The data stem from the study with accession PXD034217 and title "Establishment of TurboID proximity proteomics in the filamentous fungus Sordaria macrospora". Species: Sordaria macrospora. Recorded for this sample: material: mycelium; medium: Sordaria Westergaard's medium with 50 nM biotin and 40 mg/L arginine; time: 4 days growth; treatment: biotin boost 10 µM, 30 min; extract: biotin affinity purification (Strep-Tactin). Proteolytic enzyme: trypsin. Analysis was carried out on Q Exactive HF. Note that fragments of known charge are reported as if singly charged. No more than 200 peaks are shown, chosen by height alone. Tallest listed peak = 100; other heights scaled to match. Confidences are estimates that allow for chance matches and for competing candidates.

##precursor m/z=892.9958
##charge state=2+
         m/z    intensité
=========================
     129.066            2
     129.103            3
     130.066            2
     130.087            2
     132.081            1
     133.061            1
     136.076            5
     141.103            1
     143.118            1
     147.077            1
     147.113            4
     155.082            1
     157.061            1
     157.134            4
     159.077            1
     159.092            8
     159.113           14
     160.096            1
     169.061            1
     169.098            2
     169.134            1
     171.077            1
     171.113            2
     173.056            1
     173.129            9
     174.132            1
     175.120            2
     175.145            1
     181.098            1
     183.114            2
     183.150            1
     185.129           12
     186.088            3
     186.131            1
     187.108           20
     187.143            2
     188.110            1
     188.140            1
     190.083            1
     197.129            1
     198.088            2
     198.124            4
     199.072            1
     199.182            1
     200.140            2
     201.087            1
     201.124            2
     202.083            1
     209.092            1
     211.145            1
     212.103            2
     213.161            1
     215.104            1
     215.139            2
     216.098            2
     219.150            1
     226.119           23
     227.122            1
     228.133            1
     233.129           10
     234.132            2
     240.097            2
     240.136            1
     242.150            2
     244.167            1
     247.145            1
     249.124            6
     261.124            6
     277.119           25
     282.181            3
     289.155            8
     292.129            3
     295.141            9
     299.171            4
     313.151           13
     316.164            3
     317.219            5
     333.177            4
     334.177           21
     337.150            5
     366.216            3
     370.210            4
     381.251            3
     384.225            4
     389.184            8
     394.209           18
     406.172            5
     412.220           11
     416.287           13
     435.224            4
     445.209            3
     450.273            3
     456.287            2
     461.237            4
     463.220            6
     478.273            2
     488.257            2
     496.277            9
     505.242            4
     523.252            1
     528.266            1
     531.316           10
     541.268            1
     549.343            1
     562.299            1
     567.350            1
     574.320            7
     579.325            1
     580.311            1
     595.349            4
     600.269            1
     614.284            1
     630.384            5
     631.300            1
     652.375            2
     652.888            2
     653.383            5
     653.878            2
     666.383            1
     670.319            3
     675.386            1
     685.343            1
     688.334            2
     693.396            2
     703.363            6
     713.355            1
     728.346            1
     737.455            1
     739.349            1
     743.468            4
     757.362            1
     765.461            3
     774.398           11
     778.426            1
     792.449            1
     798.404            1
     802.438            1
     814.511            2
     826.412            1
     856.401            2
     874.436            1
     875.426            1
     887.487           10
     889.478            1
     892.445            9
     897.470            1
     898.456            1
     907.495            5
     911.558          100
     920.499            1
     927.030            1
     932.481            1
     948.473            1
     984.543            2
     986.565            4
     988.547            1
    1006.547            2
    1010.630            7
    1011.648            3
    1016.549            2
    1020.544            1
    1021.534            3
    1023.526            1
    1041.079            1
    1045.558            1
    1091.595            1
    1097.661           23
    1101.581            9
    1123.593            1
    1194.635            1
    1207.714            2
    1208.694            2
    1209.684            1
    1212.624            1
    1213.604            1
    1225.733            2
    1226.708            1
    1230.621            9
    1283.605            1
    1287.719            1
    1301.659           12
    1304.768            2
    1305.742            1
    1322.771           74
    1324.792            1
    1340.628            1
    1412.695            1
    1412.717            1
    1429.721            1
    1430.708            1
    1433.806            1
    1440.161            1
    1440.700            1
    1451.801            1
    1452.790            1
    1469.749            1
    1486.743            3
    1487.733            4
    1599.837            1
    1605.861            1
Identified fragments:
147.113: y1 +K
317.219: y3 +GL
416.287: y4 +V
531.316: y5 +D
630.384: y6 +V
743.468: y7 +L
814.511: y8 +A
911.558: y9 +P
456.287: y9++
1010.630: y10 +V
1097.661: y11 +S
1322.771: y13 +PQ
187.108: b2 +SV
334.177: b3 +F
463.220: b4 +E
688.334: b6 +PQ
874.436: b8 +SV
129.103: y1-H2O
130.087: y1-NH3
1207.714: y12-H2O
1208.694: y12-NH3
1304.768: y13-H2O
1305.742: y13-NH3
652.888: y13-H2O++
653.383: y13-NH3++
1433.806: y14-H2O
169.098: b2-H2O
316.164: b3-H2O
445.209: b4-H2O
670.319: b6-H2O
159.113: a2
435.224: a4
143.118: internal-GL-CO
157.134: internal-AL-CO
169.134: internal-VP-CO
171.113: internal-GL
185.129: internal-AL
197.129: internal-VP
198.088: internal-QS-H2O
198.124: internal-PQ-CO
213.161: internal-LV
215.104: internal-VD
216.098: internal-QS
219.150: internal-VF-CO
226.119: internal-PQ
247.145: internal-VF
249.124: internal-FE-CO
277.119: internal-FE
282.181: internal-PAL
295.141: internal-PQS-H2O
313.151: internal-PQS
381.251: internal-VPAL
412.220: internal-PQSV
496.277: internal-PALVD
580.311: internal-PQSVPA
595.349: internal-PALVDV
186.131: internal-AL 13C
188.110: b2 13C
227.122: internal-PQ 13C
653.878: y13-NH3++ 13C
Peptide candidates:
1. SVFEPQSVPALVDVGLK (very high, 99%)
Modified residues: none
Mass error: +2.8 ppm
Matched intensity: 59%
Protein: Thiazole biosynthetic enzyme (SMACR_06409, A0A8S8ZIK3)
Taxon: Sordaria macrospora
Measured neutral mass: 1783.977 Da
Termini: one end was not made by the enzyme
Order not fixed by the main ion series: S1-V2, P5-Q6, G15-L16